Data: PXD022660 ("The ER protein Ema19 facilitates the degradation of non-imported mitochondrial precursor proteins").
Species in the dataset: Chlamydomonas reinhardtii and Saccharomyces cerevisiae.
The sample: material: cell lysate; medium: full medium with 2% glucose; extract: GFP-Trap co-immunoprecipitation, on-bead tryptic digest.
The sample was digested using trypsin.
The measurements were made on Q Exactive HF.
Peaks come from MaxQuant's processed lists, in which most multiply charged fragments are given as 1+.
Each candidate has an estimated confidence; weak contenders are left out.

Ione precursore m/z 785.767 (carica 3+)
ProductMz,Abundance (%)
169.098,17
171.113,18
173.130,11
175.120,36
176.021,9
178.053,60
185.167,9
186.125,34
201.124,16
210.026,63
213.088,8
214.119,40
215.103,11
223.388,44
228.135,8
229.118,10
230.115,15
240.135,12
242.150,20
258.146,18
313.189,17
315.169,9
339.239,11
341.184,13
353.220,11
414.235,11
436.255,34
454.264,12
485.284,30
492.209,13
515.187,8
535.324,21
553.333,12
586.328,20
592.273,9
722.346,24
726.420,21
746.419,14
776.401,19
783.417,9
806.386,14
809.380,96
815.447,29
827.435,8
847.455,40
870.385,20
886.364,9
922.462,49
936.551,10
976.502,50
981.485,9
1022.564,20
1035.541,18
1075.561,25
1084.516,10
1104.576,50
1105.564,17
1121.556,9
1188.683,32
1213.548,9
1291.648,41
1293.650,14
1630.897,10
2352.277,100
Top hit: NVVKDAVPIKSEVETNGTSIVR [fairly confident]
Elemental formula: C101H175N29O35; Theoretical neutral mass: 2354.2805 Da; Bond coverage: 10 of 21; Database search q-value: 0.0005; Protein: Tricalbin-2 (TCB2, P48231); Precursor neutral mass: 2354.279 Da; Order not fixed by the main ion series: N1-V2, K4-V7, P8-I9, S11-E12, N16-V21
Peak annotations: 175.120 is y1, 186.125 is a2, 214.119 is b2, 313.189 is b3, 315.169 is internal KDA, 339.239 is internal PIK, 414.235 is internal VKDA, 726.420 is b7, 746.419 is y7, 815.447 is y15^2, 847.455 is y8, 936.551 is b9, 976.502 is y9, 1075.561 is y10, 1291.648 is y12